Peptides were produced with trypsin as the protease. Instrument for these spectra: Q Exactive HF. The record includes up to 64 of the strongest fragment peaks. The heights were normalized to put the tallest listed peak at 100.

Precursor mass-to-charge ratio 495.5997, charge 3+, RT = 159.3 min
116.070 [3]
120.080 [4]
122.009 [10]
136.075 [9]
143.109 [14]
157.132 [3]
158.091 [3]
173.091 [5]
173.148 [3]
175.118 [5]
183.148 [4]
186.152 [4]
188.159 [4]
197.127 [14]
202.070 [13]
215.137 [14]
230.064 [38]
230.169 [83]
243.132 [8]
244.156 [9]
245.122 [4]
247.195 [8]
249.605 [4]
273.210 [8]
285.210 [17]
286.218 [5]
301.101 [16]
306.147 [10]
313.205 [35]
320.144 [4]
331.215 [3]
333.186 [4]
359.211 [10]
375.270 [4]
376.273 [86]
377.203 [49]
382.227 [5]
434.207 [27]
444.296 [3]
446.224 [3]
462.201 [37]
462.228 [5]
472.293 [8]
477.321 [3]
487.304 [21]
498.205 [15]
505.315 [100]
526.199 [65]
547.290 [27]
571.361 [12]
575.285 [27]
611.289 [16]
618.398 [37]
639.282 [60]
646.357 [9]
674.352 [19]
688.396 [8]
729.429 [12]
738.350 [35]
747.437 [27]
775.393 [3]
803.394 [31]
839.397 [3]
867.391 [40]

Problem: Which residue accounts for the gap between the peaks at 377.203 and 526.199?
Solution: The peaks are 148.996 apart, matching cysteine (C) with methylthio (MMTS) blocking with residue mass 148.997.

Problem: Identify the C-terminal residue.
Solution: Lysine, written K.

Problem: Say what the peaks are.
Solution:
215.137,int(EI-CO)
230.169,tag ion
243.132,int(EI)
244.156,y2-H2O++
376.273,y1
377.203,b1
462.201,b2-CH4SO
487.304,y2-H2O
498.205,a2
505.315,y2
526.199,b2
575.285,b3-CH4SO
611.289,a3
618.398,y3
639.282,b3
674.352,b4-CH4SO
729.429,y4-H2O
738.350,b4
747.437,y4
803.394,b5-CH4SO
839.397,a5
867.391,b5

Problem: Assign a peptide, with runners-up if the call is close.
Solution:
1. (tmt)-M(ox)C(mmts)LVEIEK(tmt) (confidence 99%)

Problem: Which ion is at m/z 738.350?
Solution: The ion observed at m/z 738.350 is b4. It represents the first 4 residues (MCLV), charge 1+.

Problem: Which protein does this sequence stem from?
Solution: NADH-ubiquinone oxidoreductase 75 kDa subunit, mitochondrial (Ndufs1, Q91VD9, Mus musculus), residues 77 to 84 (not unique: other genes encoding it, 1).

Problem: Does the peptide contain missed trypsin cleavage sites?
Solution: Count: 0.

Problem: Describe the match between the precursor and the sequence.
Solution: The computed m/z is 495.6024; the error is therefore -5.5 ppm.